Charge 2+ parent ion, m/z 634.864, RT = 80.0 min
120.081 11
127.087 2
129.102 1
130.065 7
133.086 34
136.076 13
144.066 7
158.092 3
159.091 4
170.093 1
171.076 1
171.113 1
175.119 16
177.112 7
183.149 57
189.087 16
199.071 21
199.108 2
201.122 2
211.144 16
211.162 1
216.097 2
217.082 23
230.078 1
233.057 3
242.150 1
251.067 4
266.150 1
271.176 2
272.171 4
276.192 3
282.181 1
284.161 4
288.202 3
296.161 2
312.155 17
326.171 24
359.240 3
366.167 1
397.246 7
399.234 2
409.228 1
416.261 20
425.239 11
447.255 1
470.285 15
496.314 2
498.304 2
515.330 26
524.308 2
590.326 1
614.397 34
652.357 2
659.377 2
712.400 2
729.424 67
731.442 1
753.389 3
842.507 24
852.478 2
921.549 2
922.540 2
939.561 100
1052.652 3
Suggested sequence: DTLPIDVVGALR (confidence 0.99)
Formula: C56H97N15O18
Theoretical neutral mass: 1267.7136 Da
Explained intensity: 78%
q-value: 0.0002
Protein's organism: Salpingoeca rosetta
Fragment ions: {"y1": 175.119, "y2": 288.202, "y3": 359.240, "y4": 416.261, "y5": 515.330, "y6": 614.397, "y7": 729.424, "y8": 842.507, "y9": 939.561, "y9++": 470.285, "y10": 1052.652, "b2": 217.082, "y1-NH3": 158.092, "y2-NH3": 271.176, "y4-NH3": 399.234, "y5-NH3": 498.304, "y7-NH3": 712.400, "y9-H2O": 921.549, "y9-NH3": 922.540, "b2-H2O": 199.071, "b3-H2O": 312.155, "a2": 189.087, "LP-CO internal": 183.149, "LP internal": 211.144, "GAL internal": 242.150, "PID internal": 326.171, "PIDV internal": 425.239, "PIDVV internal": 524.308}

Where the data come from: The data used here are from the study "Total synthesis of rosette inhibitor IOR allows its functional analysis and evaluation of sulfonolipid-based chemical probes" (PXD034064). The peptides result from digestion with trypsin.